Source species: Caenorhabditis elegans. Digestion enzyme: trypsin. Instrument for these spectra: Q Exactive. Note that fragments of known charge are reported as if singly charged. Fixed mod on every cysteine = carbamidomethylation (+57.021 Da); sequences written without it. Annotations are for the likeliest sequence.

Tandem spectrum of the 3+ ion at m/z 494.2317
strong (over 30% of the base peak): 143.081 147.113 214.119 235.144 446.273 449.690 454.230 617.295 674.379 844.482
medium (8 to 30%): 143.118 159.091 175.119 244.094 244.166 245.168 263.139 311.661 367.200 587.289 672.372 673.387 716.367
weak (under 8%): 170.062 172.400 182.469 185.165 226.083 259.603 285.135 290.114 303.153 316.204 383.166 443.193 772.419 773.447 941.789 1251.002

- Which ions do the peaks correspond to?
  147.11 [y(1)] | 303.15 [b(5)(2+)] | 367.20 [y(3)] | 383.17 [b(6)(2+)] | 454.23 [y(4)] | 587.29 [b(5)-H2O] | 617.30 [y(5)] | 716.37 [y(6)]

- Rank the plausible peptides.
  M(ox)KVETCVYSGYK
Match probability: 99%

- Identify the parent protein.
  Large ribosomal subunit protein eL24 (rpl-24, O01868), residues 1 to 12.

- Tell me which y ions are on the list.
  y1, y3, y4, y5 and y6.

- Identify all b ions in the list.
  b5 and b6.

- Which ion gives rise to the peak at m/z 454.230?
  It is y(4) at m/z 454.230: the last 4 residues (SGYK), charge 1+.